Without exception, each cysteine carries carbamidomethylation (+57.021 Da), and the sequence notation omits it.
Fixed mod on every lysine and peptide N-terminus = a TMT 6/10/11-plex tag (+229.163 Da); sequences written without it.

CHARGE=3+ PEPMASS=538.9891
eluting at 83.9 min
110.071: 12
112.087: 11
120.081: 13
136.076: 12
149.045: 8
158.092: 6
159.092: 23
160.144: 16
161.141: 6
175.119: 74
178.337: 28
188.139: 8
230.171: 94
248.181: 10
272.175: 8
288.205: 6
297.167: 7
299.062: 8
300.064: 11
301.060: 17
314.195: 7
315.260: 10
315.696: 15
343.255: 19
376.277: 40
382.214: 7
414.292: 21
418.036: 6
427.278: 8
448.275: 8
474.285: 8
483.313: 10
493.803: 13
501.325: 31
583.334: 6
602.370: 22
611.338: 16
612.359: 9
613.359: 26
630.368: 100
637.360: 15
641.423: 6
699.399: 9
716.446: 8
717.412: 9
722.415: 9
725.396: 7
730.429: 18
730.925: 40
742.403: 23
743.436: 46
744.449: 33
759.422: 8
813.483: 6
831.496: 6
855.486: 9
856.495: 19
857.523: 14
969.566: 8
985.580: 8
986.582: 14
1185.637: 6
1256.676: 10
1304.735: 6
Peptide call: LASELLEWIRR - 99%
Modifications: only the fixed ones
Formula: C71[13C]4H124N19[15N]O19
Precursor mass error: -0.1 ppm
Explained intensity: 49%
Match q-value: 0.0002
Order not shown by the fragments: W8-R10
Labelled peaks: 112.087 = Imm-R-NH3 | 158.092 = y1-NH3 | 159.092 = Imm-W | 175.119 = y1 | 230.171 = tag ion | 314.195 = y2-NH3 | 315.260 = a1 | 315.696 = y4²⁺ | 343.255 = b1 | 414.292 = b2 | 427.278 = y3-NH3 | 483.313 = b3-H2O | 501.325 = b3 | 602.370 = a4 | 612.359 = b4-H2O | 613.359 = y4-NH3 | 630.368 = b4 | 742.403 = y5-NH3 | 759.422 = y5 | 855.486 = y6-NH3 | 985.580 = b7

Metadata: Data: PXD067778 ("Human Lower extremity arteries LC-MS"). Species sampled: Homo sapiens. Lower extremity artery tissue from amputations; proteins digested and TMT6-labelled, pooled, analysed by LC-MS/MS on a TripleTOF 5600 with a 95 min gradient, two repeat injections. Sample conditions: material: lower extremity artery. The proteins were cleaved with trypsin. Acquired on TripleTOF 5600 with HCD.